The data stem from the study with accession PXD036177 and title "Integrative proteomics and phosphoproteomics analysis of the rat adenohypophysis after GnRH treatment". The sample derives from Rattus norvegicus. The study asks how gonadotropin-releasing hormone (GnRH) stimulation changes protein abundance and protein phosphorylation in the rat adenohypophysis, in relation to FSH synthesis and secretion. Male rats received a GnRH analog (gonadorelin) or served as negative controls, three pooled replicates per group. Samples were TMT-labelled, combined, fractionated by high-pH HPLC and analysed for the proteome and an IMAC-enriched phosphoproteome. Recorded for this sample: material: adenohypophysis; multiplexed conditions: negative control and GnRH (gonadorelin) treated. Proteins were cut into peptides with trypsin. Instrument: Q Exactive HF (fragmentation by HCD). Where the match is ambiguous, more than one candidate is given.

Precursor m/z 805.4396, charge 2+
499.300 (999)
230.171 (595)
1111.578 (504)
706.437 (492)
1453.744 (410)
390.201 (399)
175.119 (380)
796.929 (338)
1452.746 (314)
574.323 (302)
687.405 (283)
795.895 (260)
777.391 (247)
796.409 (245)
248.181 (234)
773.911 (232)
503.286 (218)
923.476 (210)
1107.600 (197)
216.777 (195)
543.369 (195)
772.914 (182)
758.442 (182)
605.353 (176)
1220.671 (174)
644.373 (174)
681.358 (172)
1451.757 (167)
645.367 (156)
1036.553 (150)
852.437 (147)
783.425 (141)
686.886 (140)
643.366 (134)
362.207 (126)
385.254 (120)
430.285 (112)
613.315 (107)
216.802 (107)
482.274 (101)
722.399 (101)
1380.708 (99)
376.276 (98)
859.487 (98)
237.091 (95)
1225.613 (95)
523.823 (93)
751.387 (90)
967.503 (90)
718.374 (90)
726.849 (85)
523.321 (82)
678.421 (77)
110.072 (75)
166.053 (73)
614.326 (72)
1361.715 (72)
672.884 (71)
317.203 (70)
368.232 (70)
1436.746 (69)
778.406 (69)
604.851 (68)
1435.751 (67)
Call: (+229.16)-C(+57.02)LALATHDNPLR
P(correct): 99%
Modifications: a TMT 6/10/11-plex tag on the N-terminus and carbamidomethylation on C1; Elemental formula: C66[13C]4H117N20[15N]O20S; Precursor error: +2.3 ppm; Matched intensity: 52%; Bonds covered: 10 of 11; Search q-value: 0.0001; Precursor neutral mass: 1608.865 Da
Assigned peaks: 175.12 (y1), 385.25 (y3), 499.30 (y4), 614.33 (y5), 751.39 (y6), 852.44 (y7), 923.48 (y8), 1036.55 (y9), 1107.60 (y10), 1220.67 (y11), 390.20 (b1), 503.29 (b2), 574.32 (b3), 687.41 (b4), 758.44 (b5), 859.49 (b6), 1111.58 (b8), 1225.61 (b9), 613.32 (b9²⁺), 1435.75 (b11), 718.37 (b11²⁺), 368.23 (y3-NH3), 482.27 (y4-NH3), 362.21 (a1), 796.93 (prec-NH3²⁺), 110.07 (imm. H), 230.17 (cleaved tag), 1436.75 (b11 M+1)